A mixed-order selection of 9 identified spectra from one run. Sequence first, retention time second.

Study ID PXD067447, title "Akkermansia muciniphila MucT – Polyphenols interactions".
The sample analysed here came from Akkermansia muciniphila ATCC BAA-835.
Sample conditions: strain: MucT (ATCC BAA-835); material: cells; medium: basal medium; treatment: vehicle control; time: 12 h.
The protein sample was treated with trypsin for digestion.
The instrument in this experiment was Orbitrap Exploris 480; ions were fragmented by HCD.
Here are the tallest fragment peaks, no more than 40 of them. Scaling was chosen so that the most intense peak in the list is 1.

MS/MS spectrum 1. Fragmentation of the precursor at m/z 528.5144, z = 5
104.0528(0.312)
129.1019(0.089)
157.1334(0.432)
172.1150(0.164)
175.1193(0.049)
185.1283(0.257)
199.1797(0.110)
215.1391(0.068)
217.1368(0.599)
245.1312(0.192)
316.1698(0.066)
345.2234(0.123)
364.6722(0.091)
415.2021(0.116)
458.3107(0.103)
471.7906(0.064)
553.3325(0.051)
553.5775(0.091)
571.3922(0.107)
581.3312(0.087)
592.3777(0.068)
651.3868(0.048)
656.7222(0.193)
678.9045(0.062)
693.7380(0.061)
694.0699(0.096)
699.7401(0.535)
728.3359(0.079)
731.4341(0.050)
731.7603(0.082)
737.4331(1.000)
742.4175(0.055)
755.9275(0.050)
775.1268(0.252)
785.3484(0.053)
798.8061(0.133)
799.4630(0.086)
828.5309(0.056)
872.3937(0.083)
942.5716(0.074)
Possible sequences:
#1 MLALLETERILGDKLNKELIGLR, 0.99
Ion assignments:
mz,ion
104.0528,immonium M
157.1334,internal LA-CO
175.1193,y1
185.1283,internal LA
217.1368,a2
245.1312,b2
316.1698,b3
345.2234,y3
458.3107,y4
471.7906,y8++
571.3922,y5
592.3777,y10++
656.7222,y17+++
699.7401,y18+++
737.4331,y19+++
775.1268,y20+++
798.8061,y21+++
828.5309,y7
942.5716,y8
Recorded at 46.2 min

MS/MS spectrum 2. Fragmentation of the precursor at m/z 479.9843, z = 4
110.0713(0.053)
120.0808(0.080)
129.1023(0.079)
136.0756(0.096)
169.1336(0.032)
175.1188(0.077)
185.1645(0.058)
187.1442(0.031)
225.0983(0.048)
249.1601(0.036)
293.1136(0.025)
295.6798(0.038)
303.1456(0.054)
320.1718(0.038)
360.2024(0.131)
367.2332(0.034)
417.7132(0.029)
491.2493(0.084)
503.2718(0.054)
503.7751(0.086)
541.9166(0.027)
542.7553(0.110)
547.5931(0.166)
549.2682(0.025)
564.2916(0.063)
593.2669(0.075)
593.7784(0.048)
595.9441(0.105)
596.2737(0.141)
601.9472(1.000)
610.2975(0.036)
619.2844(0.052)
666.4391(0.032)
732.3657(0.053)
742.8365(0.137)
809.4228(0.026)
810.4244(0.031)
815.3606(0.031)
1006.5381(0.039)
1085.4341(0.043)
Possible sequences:
#1 IYRPSDTCFDEMKRR, 0.99
Ion assignments:
mz,ion
120.0808,immonium F
136.0756,immonium Y
175.1188,y1
249.1601,a2
295.6798,y4++
320.1718,internal YR
360.2024,y5++
417.7132,y6++
491.2493,y7++
542.7553,y8++
547.5931,y13+++
601.9472,y14+++
732.3657,b6
742.8365,y12++
Recorded at 20.0 min

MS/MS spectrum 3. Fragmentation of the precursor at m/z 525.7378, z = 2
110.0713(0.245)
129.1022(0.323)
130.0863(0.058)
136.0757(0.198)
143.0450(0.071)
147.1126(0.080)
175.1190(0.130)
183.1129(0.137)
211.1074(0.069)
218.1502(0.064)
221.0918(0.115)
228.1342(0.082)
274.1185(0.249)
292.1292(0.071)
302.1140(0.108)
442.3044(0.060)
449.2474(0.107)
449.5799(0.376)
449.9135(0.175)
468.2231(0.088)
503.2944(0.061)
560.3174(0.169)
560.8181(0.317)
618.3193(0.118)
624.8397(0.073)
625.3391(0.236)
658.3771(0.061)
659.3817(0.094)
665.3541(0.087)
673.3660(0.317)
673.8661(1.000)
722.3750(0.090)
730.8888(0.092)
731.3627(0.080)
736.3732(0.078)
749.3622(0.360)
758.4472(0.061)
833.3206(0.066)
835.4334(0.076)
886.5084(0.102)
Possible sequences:
#1 DWMDREAK, 0.99
Ion assignments:
mz,ion
129.1022,y1-H2O
130.0863,y1-NH3
147.1126,y1
218.1502,y2
274.1185,a2
302.1140,b2
468.2231,y7++
503.2944,y4
618.3193,y5
749.3622,y6
833.3206,b6
Recorded at 16.5 min

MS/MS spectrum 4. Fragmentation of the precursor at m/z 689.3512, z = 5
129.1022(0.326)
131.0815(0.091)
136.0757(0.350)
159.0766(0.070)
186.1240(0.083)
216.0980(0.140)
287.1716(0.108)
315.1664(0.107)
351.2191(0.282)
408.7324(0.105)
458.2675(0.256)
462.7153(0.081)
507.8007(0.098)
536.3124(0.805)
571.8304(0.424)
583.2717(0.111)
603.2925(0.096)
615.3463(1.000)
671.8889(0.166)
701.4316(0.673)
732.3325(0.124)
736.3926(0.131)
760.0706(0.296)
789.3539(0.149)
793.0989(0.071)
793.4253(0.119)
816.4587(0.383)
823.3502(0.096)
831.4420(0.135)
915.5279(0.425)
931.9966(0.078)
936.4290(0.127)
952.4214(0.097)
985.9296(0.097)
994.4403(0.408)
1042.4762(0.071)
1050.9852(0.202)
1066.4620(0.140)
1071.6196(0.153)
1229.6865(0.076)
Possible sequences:
#1 GMKNTAEGYNVATDKYEDLLSAGVVDPTKVTR, 0.99
Ion assignments:
mz,ion
131.0815,internal SA-CO
136.0757,immonium Y
159.0766,internal SA
216.0980,internal NT
315.1664,internal SAGV
351.2191,y6++
408.7324,y7++
458.2675,y8++
507.8007,y9++
536.3124,y10++
571.8304,y11++
583.2717,b11++
603.2925,b6
615.3463,y12++
671.8889,y13++
701.4316,y6
732.3325,b7
736.3926,y20+++
760.0706,y21+++
789.3539,b8
793.0989,y22+++
816.4587,y7
915.5279,y8
931.9966,y17++
952.4214,b9
985.9296,b18-NH3++
994.4403,b18++
1042.4762,b19-NH3++
1050.9852,b19++
1066.4620,b10
1071.6196,y10
1229.6865,y12
Recorded at 31.2 min

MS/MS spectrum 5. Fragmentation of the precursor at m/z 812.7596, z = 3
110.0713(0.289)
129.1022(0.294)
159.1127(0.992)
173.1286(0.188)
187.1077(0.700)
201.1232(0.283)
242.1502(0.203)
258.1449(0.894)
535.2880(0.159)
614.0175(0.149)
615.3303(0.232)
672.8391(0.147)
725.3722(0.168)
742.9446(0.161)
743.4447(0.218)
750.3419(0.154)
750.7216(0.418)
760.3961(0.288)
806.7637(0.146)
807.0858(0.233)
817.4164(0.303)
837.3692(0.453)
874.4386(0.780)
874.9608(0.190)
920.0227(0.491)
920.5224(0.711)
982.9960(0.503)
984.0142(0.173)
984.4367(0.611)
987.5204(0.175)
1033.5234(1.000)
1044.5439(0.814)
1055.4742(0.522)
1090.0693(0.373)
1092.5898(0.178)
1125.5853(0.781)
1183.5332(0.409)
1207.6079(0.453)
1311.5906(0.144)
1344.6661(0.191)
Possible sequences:
#1 SVALTSEKLYHYGLGGPQSVSSR, 0.99
Ion assignments:
mz,ion
110.0713,immonium H
159.1127,a2
187.1077,b2
258.1449,b3
535.2880,y5
615.3303,b11++
672.8391,y13++
725.3722,b13++
750.7216,y21+++
760.3961,y7
807.0858,parent-NH3+++
817.4164,y8
874.4386,y9
874.9608,y16++
982.9960,y18++
987.5204,y10
1033.5234,y19++
1044.5439,y11
1090.0693,y20++
1092.5898,b10
1125.5853,y21++
1207.6079,y12
1344.6661,y13
Probably mixed in: TVLQQAFSTDASSNR, charge 2, m/z 812.90; its peaks: b2 201.1232, y7 750.3419, y8 837.3692, y9 984.4367, y10 1055.4742, y11 1183.5332, y12 1311.5906
Recorded at 26.3 min

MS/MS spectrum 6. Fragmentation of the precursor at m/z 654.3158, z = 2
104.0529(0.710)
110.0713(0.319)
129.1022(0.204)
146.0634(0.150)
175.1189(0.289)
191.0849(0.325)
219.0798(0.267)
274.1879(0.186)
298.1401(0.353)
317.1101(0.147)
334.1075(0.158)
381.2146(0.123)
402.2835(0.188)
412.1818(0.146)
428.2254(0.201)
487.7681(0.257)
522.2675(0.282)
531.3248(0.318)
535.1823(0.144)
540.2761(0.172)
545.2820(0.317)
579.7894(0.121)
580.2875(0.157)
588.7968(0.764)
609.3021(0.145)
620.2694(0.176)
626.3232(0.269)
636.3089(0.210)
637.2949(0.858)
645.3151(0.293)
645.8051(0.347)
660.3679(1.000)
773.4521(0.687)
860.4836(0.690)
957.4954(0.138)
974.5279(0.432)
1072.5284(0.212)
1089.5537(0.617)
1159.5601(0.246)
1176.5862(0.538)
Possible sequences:
#1 MSDNSIEEKVR, 0.99
Ion assignments:
mz,ion
104.0529,immonium M
175.1189,y1
191.0849,a2
219.0798,b2
274.1879,y2
317.1101,internal SDN
334.1075,b3
402.2835,y3
487.7681,y8++
531.3248,y4
535.1823,b5
545.2820,y9++
579.7894,y10-H2O++
580.2875,y10-NH3++
588.7968,y10++
645.3151,parent-H2O++
645.8051,parent-NH3++
660.3679,y5
773.4521,y6
860.4836,y7
957.4954,y8-NH3
974.5279,y8
1072.5284,y9-NH3
1089.5537,y9
1159.5601,y10-NH3
1176.5862,y10
Recorded at 13.8 min

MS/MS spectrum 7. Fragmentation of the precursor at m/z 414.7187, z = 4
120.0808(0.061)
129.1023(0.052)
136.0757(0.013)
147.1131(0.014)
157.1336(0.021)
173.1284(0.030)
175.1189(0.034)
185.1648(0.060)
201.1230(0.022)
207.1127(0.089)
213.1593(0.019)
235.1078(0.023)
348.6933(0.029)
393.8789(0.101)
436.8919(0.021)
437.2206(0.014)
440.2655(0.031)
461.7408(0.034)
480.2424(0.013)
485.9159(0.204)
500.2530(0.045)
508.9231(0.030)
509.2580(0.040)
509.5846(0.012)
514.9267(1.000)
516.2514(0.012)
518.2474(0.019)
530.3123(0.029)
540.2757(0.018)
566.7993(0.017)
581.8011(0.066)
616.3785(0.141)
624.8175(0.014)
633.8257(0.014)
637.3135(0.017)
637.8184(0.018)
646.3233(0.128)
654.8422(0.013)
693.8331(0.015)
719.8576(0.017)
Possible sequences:
#1 ISFETRPERYTTR, 0.99
Ion assignments:
mz,ion
120.0808,immonium F
136.0757,immonium Y
173.1284,a2
175.1189,y1
201.1230,b2
207.1127,internal SF-CO
235.1078,internal SF
348.6933,y5++
393.8789,y9+++
436.8919,y10+++
461.7408,y7++
485.9159,y11+++
514.9267,y12+++
540.2757,y4
581.8011,y9-NH3++
646.3233,y10-NH3++
654.8422,y10++
719.8576,y11-NH3++
Recorded at 17.4 min

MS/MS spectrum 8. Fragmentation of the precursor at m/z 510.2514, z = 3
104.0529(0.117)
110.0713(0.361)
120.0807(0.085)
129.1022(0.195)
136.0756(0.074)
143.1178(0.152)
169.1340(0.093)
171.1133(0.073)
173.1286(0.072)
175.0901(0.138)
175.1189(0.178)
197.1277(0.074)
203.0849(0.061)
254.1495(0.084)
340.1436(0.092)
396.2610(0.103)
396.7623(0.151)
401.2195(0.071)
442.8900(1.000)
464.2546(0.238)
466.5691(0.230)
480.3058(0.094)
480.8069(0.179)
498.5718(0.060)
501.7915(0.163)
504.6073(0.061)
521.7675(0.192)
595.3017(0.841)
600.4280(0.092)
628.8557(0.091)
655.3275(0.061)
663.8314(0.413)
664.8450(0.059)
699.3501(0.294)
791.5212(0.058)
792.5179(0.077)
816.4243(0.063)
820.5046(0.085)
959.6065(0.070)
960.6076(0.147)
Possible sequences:
#1 MAHFDQERIPER, 0.99
Ion assignments:
mz,ion
104.0529,immonium M
110.0713,immonium H
120.0807,immonium F
175.0901,a2
175.1189,y1
203.0849,b2
340.1436,b3
442.8900,y10+++
464.2546,y7++
466.5691,y11+++
521.7675,y8++
595.3017,y9++
663.8314,y10++
699.3501,y11++
Recorded at 16.2 min

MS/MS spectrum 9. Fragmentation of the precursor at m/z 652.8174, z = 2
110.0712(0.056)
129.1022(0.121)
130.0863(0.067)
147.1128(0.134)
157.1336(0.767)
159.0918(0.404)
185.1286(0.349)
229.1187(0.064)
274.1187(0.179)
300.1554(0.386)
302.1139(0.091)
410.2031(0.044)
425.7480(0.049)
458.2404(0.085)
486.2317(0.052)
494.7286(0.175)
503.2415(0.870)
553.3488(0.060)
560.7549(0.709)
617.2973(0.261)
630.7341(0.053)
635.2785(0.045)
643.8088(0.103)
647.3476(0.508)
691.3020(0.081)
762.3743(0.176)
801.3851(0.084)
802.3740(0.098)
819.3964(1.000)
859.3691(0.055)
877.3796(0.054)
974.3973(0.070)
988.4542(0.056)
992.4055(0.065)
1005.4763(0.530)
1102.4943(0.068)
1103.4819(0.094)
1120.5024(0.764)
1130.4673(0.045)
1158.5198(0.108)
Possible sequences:
#1 ALDWGDSRQEK, 0.99
Ion assignments:
mz,ion
129.1022,y1-H2O
130.0863,y1-NH3
147.1128,y1
157.1336,a2
159.0918,immonium W
185.1286,b2
229.1187,internal LD
274.1187,internal DW-CO
300.1554,b3
302.1139,internal DW
410.2031,y7++
458.2404,a4
486.2317,b4
494.7286,y8-NH3++
503.2415,y8++
560.7549,y9++
617.2973,y10++
643.8088,parent-H2O++
647.3476,y5
762.3743,y6
801.3851,y7-H2O
802.3740,y7-NH3
819.3964,y7
988.4542,y8-NH3
1005.4763,y8
1102.4943,y9-H2O
1103.4819,y9-NH3
1120.5024,y9
1158.5198,b10
Recorded at 16.4 min